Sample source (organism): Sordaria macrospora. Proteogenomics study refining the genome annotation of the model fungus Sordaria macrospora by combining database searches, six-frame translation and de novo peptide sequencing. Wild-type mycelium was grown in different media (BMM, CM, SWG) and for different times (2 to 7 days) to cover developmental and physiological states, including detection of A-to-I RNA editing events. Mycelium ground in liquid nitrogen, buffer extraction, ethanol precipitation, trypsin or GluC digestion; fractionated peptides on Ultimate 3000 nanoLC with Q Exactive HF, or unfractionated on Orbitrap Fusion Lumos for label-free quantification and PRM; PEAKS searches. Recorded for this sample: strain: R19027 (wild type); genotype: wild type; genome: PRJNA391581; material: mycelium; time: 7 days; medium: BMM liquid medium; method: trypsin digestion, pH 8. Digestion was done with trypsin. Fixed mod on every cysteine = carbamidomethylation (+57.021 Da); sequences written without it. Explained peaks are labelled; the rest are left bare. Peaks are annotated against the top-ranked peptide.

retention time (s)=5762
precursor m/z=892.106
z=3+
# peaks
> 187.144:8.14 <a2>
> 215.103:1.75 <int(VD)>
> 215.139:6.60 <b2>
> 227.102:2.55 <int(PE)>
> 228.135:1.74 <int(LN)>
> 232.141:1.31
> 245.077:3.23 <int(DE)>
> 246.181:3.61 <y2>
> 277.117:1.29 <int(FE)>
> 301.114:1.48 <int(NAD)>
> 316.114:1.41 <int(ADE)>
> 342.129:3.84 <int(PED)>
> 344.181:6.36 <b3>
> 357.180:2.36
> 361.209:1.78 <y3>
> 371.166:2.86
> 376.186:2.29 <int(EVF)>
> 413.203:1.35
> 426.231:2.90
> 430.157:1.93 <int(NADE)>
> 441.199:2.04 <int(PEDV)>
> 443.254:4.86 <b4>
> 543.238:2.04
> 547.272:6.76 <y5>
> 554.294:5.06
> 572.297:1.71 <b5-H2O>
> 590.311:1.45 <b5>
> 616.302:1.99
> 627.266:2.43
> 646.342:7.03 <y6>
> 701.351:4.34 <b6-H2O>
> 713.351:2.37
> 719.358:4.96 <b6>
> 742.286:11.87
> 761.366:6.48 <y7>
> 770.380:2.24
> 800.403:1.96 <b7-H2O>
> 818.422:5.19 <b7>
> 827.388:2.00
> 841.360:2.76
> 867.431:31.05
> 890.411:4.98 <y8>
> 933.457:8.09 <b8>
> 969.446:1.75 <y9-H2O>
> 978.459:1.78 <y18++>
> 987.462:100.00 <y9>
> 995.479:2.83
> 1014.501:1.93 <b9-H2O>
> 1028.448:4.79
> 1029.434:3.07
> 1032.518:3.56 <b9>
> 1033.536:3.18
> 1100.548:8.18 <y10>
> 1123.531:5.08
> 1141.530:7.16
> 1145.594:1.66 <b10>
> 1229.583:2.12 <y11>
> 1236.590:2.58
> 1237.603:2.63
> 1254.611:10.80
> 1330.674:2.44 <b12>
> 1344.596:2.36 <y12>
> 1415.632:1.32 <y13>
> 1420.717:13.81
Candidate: TLEVFEVDVLNADEIPEDVGEDVK, very high, 99%
Molecular formula: C117H184N26O45; Explained intensity: 64%; Backbone bonds with an ion: 20 of 23; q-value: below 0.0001; From protein: Pantetheine-phosphate adenylyltransferase family protein (SMACR_07437, A0A8S8ZP80); Protein positions: 430-453; Species: Sordaria macrospora; Precursor neutral mass: 2673.296 Da; Stretches of unproven order: T1-L2, G20-E21, V23-K24
Further peaks fit a co-eluting peptide: HPWDDITYLLPSLQQPGPPGTEGR, charge 3, m/z 892.11; its peaks: y2 232.141, y6 616.302, y8 770.380, y9 867.431, b8 1028.448, b9 1141.530, b10 1254.611, y14 1420.717